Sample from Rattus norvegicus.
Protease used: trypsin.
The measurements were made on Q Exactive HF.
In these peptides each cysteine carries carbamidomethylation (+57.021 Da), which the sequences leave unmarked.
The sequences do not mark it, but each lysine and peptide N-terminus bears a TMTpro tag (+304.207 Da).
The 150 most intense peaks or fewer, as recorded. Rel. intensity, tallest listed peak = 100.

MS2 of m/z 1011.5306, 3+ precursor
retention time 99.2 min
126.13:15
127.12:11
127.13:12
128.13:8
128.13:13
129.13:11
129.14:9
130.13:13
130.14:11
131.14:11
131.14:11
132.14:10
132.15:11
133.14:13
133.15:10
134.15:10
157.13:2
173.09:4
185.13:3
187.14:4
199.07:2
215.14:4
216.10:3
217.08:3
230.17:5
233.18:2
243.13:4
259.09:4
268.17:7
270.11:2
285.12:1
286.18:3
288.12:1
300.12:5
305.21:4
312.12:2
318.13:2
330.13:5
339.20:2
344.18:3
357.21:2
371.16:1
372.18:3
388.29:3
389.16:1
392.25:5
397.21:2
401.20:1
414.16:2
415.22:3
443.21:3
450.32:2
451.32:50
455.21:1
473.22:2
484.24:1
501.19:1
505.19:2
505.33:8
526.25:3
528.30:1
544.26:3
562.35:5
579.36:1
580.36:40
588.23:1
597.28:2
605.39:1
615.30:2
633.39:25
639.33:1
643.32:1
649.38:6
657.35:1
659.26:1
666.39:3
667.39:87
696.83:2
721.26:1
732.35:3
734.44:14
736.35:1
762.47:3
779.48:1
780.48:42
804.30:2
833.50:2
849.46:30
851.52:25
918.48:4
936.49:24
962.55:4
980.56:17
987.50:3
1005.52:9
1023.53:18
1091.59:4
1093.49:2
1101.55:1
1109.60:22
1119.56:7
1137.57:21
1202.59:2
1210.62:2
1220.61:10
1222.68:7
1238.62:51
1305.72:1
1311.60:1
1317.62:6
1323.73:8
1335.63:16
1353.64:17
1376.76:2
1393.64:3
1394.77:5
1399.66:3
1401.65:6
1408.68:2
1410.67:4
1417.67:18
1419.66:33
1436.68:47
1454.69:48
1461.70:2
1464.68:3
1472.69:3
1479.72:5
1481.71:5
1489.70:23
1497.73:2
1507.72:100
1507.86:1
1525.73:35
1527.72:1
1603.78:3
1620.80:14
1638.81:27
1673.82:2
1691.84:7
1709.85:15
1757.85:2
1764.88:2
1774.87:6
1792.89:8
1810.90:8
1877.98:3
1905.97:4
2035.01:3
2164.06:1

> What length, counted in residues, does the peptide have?
Peptide length = 23 residues.

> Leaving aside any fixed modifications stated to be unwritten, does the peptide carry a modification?
No modifications to list.

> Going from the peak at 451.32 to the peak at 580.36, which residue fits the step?
The separation is 129.04, consistent with glutamate (E) at residue mass 129.04.

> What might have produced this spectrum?
- SLQTDSSNTDTALATLEEALSEK	high, 99%

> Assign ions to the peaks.
y1	451.32
y2	580.36
y3	667.39
y4	780.48
y5	851.52
y6	980.56
y7	1109.60
y8	1222.68
y9	1323.73
y10	1394.77
y11	1507.86
b1	392.25
b2	505.33
b3	633.39
b4	734.44
b5	849.46
b6	936.49
b7	1023.53
b8	1137.57
b9	1238.62
b10	1353.64
b11	1454.69
b12	1525.73
b13	1638.81
b14	1709.85
b15	1810.90
y2-H2O	562.35
y3-H2O	649.38
y4-H2O	762.47
y5-H2O	833.50
y6-H2O	962.55
y7-H2O	1091.59
y9-H2O	1305.72
y10-H2O	1376.76
b6-H2O	918.48
b8-H2O	1119.56
b9-H2O	1220.61
b10-H2O	1335.63
b11-H2O	1436.68
b12-H2O	1507.72
b13-H2O	1620.80
b14-H2O	1691.84
b15-H2O	1792.89
b16-H2O	1905.97
b17-H2O	2035.01
b18-H2O	2164.06
a3	605.39
a9	1210.62
a12	1497.73
internal-AL-CO	157.13
internal-TA	173.09
internal-AL	185.13
internal-TL-CO	187.14
internal-TD-H2O	199.07
internal-TL	215.14
internal-NT	216.10
internal-TD	217.08
internal-LE	243.13
internal-EE	259.09
internal-TAL-H2O	268.17
internal-DTA-H2O	270.11
internal-TAL	286.18
internal-DTA	288.12
internal-TDT-H2O	300.12
internal-EEA-H2O	312.12
internal-TDT	318.13
internal-EEA	330.13
internal-TLE	344.18
internal-TALA	357.21
internal-LEE	372.18
internal-DTAL	401.20
internal-ATLE	415.22
internal-LEEA	443.21
internal-TLEE	473.22
intact tag	305.21
reporter	126.13
reporter	127.12
reporter	127.13
reporter	128.13
reporter	128.13
reporter	129.13
reporter	129.14
reporter	130.13
reporter	130.14
reporter	131.14
reporter	131.14
reporter	132.14
reporter	132.15
reporter	133.14
reporter	133.15
reporter	134.15

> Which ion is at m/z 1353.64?
Assignment for m/z 1353.64: b10, i.e. the first 10 residues (SLQTDSSNTD), charge 1+.

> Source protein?
ERC protein 2 (Erc2, Q8K3M6), residues 571 to 593; it is shared, with other genes numbering 1.

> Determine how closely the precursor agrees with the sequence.
Theoretical m/z 1011.5304; mass error +0.2 ppm.

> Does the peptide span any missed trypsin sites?
The peptide contains none.